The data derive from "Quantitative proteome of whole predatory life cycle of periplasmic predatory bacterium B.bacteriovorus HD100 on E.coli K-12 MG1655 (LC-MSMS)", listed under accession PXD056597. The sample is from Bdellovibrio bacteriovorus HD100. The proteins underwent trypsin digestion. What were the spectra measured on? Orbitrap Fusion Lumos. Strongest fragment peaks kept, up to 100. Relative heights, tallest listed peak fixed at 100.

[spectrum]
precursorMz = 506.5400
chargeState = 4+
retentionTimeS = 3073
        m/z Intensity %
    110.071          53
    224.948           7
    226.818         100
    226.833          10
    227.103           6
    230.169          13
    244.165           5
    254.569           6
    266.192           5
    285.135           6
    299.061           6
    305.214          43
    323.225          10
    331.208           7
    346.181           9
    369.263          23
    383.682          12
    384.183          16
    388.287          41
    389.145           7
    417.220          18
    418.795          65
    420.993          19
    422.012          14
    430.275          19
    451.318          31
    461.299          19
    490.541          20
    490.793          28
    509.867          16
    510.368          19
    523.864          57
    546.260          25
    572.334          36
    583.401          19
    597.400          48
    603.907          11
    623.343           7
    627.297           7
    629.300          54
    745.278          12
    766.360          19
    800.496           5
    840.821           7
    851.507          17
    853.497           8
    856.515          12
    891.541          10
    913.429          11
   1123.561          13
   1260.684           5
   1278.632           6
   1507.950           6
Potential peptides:
- [TMTpro]-K[TMTpro]VPIFHM[Oxidation]EAGNR: near certain
Modified residues: a TMTpro tag on the N-terminus, a TMTpro tag on K1 and oxidation on M7 | Molecular formula: C78[13C]14H149N21[15N]4O23S | Precursor error: -1.0 ppm | Intensity explained: 46% | Protein match: Capsular polysaccharide synthesis enzyme Cap5G (capG, Q6MME0) | Protein's organism: Bdellovibrio bacteriovorus
Matched peaks:
110.071  imm(H)
305.214  whole tag
346.181  y3
369.263  b1^2
417.220  y4
418.795  b2^2
490.541  parent-64^4
490.793  parent-64^4+i
523.864  b4^2
546.260  y5
597.400  b5^2
629.300  y6-64
766.360  y7-64
913.429  y8-64
1123.561  y10-64